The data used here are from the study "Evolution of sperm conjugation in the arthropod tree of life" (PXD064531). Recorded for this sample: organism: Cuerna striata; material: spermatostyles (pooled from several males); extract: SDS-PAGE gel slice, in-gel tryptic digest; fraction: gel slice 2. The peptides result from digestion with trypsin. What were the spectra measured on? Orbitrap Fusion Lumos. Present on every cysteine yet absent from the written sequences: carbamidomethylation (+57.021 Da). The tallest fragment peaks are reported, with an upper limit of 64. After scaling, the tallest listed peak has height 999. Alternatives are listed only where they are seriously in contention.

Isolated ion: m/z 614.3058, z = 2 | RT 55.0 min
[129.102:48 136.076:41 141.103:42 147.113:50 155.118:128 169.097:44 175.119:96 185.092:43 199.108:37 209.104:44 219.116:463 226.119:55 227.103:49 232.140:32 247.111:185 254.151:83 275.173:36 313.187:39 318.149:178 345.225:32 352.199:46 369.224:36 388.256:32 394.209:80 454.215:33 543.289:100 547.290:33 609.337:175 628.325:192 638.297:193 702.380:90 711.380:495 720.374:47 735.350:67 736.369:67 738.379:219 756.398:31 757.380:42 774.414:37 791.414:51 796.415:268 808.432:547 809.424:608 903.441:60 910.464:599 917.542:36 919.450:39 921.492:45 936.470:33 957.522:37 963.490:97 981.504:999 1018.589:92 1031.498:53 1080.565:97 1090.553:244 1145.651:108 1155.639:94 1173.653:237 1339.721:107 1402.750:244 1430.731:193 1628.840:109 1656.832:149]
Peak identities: 136.076 Y immonium | 175.119 y(1) | 219.116 a(2) | 232.140 y(2) | 247.111 b(2) | 254.151 b(3)-CH4SO | 318.149 b(3) | 345.225 y(3) | 609.337 y(5) | 720.374 y(6)-H2O | 738.379 y(6) | 809.424 y(7) | 910.464 y(8) | 963.490 y(9)-H2O | 981.504 y(9) | 1080.565 y(10)
Likeliest peptide: M[Oxidation]VATAETYLGR (confidence 99%)
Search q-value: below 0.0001
Protein match: Uncharacterized protein (g.27094, A0A1B6F5Q6)
Observed mass: 1226.597 Da
Residues the ladder does not order: T7-Y8
Probable co-eluting peptide: RPSPVQARPPSPCPEPAPVCPR, 4+, precursor 613.81. Ions: 628.325 y(5) | 796.415 y(7) | 1173.653 b(11) | 1430.731 b(13) | 1656.832 b(15)